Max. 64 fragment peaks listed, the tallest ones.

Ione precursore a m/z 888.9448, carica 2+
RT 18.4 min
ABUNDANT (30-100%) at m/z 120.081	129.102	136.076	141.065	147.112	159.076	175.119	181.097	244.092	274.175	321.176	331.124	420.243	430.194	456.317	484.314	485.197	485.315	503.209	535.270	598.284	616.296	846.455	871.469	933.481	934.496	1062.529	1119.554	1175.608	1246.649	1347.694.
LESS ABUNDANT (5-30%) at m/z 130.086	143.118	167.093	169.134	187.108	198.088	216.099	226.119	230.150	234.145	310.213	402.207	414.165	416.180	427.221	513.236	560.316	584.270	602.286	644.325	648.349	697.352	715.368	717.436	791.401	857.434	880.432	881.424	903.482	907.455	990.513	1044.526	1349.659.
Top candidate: VSGE[+57.0215]TAIESPTIDVSSK (fair, 70%)
Matched peaks:
147.112 → y1
234.145 → y2
321.176 → y3
420.243 → y4
535.270 → y5
648.349 → y6
846.455 → y8
933.481 → y9
1062.529 → y10
1175.608 → y11
1246.649 → y12
1347.694 → y13
187.108 → b2
430.194 → b4
602.286 → b6
715.368 → b7
129.102 → y1-H2O
130.086 → y1-NH3
1044.526 → y10-H2O
226.119 → b3-H2O
513.236 → b5-H2O
584.270 → b6-H2O
697.352 → b7-H2O
880.432 → precursor-NH3 2+
331.124 → int(SGE[+57.0215])
427.221 → int(IESP)

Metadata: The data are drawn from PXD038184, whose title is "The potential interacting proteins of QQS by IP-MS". The specimen is from Arabidopsis thaliana. Recorded for this sample: material: anthers; time: flower stage 12-15; extract: immunoprecipitate. Enzyme used for proteolysis: trypsin. Spectra were recorded on LTQ using HCD fragmentation.